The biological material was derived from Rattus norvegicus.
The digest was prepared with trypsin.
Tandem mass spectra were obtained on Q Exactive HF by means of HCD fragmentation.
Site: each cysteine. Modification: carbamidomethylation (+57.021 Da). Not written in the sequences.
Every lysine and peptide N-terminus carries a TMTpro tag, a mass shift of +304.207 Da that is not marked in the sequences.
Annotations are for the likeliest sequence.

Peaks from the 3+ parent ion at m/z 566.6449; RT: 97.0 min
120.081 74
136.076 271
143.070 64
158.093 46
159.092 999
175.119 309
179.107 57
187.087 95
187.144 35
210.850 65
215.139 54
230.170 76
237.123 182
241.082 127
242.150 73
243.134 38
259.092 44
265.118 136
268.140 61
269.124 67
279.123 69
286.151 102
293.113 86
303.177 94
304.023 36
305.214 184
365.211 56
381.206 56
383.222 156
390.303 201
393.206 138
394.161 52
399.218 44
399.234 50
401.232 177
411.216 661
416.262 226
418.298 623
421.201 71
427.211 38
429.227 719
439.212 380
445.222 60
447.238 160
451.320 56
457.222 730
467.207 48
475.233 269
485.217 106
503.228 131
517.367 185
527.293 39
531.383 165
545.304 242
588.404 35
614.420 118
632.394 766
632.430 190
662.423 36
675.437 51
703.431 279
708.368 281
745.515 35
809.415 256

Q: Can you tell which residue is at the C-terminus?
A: Arginine, R.

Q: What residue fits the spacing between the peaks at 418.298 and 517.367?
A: The match is valine (V): gap 99.069, residue mass 99.068.

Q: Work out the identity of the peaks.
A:
- y1 +R, 175.119
- y2 +Q, 303.177
- y3 +L, 416.262
- y4 +E, 545.304
- y5 +Y, 708.368
- y6 +T, 809.415
- b1 +L, 418.298
- b2 +V, 517.367
- b3 +D, 632.394
- b4 +A, 703.431
- y1-NH3, 158.093
- y2-NH3, 286.151
- y3-NH3, 399.234
- y4-H2O, 527.293
- a1, 390.303
- a4, 675.437
- int EL-CO, 215.139
- int TY-CO, 237.123
- int LQ, 242.150
- int EL, 243.134
- int TY, 265.118
- int YE, 293.113
- int TYE, 394.161
- imm. Y, 136.076
- imm. W, 159.092
- whole tag, 305.214

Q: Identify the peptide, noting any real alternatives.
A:
#1 LVDAWTYELQR (0.99)

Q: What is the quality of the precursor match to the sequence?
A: The calculated m/z equals 566.6442; accordingly, the error equals +1.2 ppm.